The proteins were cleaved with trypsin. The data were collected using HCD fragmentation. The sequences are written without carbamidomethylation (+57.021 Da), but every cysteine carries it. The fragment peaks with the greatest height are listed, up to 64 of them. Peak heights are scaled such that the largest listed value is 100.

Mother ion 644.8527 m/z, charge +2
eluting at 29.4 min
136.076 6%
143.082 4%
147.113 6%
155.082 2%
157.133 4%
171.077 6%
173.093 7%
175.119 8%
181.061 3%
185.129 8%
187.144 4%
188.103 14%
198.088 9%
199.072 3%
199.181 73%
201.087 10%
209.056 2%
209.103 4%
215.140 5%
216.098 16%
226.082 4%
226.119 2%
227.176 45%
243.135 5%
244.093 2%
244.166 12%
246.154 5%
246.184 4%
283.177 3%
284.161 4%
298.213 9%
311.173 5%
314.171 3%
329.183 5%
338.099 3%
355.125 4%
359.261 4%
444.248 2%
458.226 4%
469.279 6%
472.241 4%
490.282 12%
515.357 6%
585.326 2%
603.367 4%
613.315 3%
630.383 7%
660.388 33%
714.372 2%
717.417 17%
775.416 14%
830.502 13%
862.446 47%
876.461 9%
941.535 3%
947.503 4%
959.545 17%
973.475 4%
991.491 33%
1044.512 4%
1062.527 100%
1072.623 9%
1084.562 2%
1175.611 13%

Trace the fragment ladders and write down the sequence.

The uncharged mass of the precursor at m/z 644.8527 (2+) is 1287.691 Da.

y series, reading in from the C-terminus, initial value water plus a proton (19.018):
y1 175.119: +156.101 = R
y2 246.154: +71.035 = A
y4 490.282: +244.128 = a gap (could be F + P, or L/I + M, in either order)
y5 603.367: +113.085 = L/I
y6 660.388: +57.021 = G
y7 775.416: +115.028 = D
y8 862.446: +87.030 = S
y9 991.491: +129.045 = E
y10 1062.527: +71.036 = A
y11 1175.611: +113.084 = L/I
Remaining mass between the last y ion and MH+: 113.09 = L/I

From a start of one proton (1.007), the b ions read from the N-terminal end:
b2 227.176: +226.169 = possibly L/I + L/I
b3 298.213: +71.037 = A

These steps get as far as LLAESDGL[244.128]AR, leaving the gaps open. Read L as L or I.

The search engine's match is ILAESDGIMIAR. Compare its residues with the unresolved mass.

244.128 = MI (calculated 244.125)
Whole peptide: calculated 1287.686 Da, measured 1287.691.

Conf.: very strong, 99%
Interpreted peaks:
* 175.119 = y1+
* 246.154 = y2+
* 490.282 = y4+
* 603.367 = y5+
* 660.388 = y6+
* 775.416 = y7+
* 862.446 = y8+
* 991.491 = y9+
* 1062.527 = y10+
* 1175.611 = y11+
* 227.176 = b2+
* 298.213 = b3+
* 973.475 = y9-H2O+
* 1044.512 = y10-H2O+
* 199.181 = a2+
* 157.133 = LA-CO internal
* 173.093 = AE-CO internal
* 185.129 = LA internal
* 201.087 = AE internal
* 314.171 = LAE internal